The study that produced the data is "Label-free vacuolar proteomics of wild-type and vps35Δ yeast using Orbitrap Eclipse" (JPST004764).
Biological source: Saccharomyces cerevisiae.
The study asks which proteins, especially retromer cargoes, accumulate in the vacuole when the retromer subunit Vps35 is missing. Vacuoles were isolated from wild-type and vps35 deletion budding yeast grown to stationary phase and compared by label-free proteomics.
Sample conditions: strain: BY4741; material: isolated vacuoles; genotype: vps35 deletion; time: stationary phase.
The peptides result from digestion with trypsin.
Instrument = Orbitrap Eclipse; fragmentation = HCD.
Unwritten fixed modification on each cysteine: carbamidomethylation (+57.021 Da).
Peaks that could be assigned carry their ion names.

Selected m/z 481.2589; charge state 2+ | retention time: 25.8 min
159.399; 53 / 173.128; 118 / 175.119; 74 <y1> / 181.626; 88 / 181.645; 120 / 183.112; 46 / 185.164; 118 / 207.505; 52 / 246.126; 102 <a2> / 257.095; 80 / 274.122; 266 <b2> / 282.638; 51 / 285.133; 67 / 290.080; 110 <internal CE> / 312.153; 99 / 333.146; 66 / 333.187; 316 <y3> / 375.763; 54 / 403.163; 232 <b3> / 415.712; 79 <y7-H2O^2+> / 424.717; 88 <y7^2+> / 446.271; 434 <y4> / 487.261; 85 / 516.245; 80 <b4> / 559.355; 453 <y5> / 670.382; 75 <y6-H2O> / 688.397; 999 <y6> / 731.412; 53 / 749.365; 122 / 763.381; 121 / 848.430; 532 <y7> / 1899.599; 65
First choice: LCELIGTR, 0.99
Mods: only the fixed ones
Chemical formula: C40H72N12O13S
Explained intensity: 73%
Backbone bonds with an ion: 6 of 7
Protein's organism: Saccharomyces cerevisiae
Order not shown by the fragments: G6-T7